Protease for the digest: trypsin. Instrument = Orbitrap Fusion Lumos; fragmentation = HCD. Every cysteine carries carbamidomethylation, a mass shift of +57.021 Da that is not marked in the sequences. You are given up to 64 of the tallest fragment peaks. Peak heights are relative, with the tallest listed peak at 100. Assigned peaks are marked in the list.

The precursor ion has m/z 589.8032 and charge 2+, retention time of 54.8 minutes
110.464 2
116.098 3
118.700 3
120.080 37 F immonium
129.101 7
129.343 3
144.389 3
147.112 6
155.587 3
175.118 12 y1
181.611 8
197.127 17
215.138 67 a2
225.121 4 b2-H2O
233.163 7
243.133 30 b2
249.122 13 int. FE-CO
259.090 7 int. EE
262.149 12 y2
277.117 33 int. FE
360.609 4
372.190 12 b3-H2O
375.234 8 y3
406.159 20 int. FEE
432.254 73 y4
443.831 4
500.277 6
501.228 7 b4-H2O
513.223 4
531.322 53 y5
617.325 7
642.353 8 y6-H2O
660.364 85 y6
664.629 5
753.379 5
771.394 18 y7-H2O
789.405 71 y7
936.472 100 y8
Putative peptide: ELFEEVGLSR - 99%
Molecular formula: C52H83N13O18; Share of listed intensity explained: 87%; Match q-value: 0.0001; Measured neutral mass: 1177.592 Da; Order not fixed by the main ion series: E1-L2